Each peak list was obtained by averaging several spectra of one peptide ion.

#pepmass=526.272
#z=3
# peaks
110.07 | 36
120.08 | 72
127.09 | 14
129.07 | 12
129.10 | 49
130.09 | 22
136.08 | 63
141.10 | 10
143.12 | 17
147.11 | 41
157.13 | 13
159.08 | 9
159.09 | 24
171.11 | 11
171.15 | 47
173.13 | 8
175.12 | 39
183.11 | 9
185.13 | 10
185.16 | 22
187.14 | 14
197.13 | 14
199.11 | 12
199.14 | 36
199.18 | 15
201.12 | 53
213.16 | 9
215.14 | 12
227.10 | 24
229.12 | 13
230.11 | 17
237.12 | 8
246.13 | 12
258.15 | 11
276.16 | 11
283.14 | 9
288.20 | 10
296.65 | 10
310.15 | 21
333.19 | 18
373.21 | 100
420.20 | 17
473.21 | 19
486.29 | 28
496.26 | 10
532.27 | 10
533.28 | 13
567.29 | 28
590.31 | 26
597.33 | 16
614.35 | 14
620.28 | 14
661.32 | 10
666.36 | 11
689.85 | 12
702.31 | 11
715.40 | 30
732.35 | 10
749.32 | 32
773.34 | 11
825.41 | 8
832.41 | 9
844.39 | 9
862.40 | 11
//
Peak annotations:
147.11,y1 +K
276.16,y2 +E
373.21,y3 +P
486.29,y4 +L
614.35,y5 +Q
715.40,y6 +T
310.15,b3 +ATH
473.21,b4 +Y
620.28,b5 +F
749.32,b6 +E
862.40,b7 +L
129.10,y1-H2O
130.09,y1-NH3
258.15,y2-H2O
597.33,y5-NH3
187.14,int LT-CO
197.13,int LT-H2O
199.11,int PE-CO
215.14,int LT
227.10,int PE
230.11,int TQ
110.07,H immonium
120.08,F immonium
136.08,Y immonium
Call: ATHYFELTQLPEK (confidence 99%)
Source protein: DNA mismatch repair protein MutS (mutS, P23909)
Organism: Escherichia coli

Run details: Source organism: Escherichia coli. Fragmentation type: HCD.